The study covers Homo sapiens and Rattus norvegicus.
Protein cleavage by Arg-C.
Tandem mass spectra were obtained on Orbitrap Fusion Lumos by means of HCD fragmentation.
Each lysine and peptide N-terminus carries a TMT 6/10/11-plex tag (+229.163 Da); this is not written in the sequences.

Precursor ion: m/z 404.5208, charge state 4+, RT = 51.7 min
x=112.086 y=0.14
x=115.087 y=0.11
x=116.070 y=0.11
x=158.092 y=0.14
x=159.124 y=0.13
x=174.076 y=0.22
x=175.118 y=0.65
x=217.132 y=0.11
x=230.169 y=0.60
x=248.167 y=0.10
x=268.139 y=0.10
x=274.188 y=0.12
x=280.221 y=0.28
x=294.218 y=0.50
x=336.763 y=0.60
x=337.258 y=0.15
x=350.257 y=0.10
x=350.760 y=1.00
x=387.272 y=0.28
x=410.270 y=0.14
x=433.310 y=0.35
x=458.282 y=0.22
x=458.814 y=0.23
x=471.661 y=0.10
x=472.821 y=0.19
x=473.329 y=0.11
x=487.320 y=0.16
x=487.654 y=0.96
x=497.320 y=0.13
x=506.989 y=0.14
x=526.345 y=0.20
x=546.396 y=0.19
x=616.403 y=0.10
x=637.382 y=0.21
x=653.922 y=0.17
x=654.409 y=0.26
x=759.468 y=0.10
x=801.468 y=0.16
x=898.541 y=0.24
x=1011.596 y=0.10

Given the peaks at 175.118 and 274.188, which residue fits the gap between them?
Here the gap is 99.070, a match for valine (V) with its residue mass of 99.068.

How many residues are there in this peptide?
It contains 9 residues.

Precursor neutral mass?
Applying (m/z − 1.00728) × 4 yields 1614.054 Da.

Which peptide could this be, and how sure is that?
KLPFQRLVR [near certain]

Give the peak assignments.
- 350.76: b2²⁺
- 175.12: y1
- 230.17: tag ion
- 294.22: b1²⁺
- 387.27: y3
- 654.41: y5-NH3
- 458.28: y7²⁺
- 526.35: y4-NH3
- 472.82: b4²⁺
- 801.47: y6-NH3
- 158.09: y1-NH3
- 410.27: b6³⁺
- 112.09: immonium R-NH3
- 497.32: int. QRLV
- 274.19: y2

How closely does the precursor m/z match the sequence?
Error +2.6 ppm vs. calculated m/z 404.5198.

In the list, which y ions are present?
y1, y2, y3 and y7.

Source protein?
Histone H3.3 (H3-3A, P84243, Homo sapiens), residues 65 to 73 (not unique: other genes encoding it, 12).